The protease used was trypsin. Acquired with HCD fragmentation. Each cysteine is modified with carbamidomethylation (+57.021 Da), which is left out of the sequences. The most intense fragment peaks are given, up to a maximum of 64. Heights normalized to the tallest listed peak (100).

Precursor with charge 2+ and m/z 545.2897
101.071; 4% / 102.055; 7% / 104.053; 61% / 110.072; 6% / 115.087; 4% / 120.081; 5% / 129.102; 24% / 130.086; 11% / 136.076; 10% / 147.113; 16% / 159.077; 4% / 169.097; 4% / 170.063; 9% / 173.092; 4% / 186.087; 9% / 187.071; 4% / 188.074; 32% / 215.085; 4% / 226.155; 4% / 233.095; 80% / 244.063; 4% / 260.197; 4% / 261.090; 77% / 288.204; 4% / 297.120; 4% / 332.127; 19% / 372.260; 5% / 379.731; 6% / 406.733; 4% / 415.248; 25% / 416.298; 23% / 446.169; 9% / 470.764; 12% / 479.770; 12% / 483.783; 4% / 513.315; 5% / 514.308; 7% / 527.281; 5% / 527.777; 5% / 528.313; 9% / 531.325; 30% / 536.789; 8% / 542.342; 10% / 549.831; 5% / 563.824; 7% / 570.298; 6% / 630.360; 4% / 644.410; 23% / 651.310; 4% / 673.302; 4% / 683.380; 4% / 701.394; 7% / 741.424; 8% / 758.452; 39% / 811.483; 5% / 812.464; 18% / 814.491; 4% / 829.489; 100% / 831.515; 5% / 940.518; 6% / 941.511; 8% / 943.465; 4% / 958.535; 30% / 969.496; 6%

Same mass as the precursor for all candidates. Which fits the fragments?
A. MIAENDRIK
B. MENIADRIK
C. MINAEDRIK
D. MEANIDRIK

The answer is D.

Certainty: confident, 99%
Matched peaks:
m/z 102.055: imm. E
m/z 104.053: imm. M
m/z 129.102: y1-H2O
m/z 130.086: y1-NH3
m/z 147.113: y1
m/z 186.087: int(AN)
m/z 233.095: a2
m/z 260.197: y2
m/z 261.090: b2
m/z 332.127: b3
m/z 379.731: y6++
m/z 406.733: y7-NH3++
m/z 415.248: y7++
m/z 416.298: y3
m/z 446.169: b4
m/z 470.764: y8-H2O++
m/z 479.770: y8++
m/z 513.315: y4-H2O
m/z 531.325: y4
m/z 644.410: y5
m/z 741.424: y6-NH3
m/z 758.452: y6
m/z 811.483: y7-H2O
m/z 812.464: y7-NH3
m/z 829.489: y7
m/z 940.518: y8-H2O
m/z 941.511: y8-NH3
m/z 943.465: b8
m/z 958.535: y8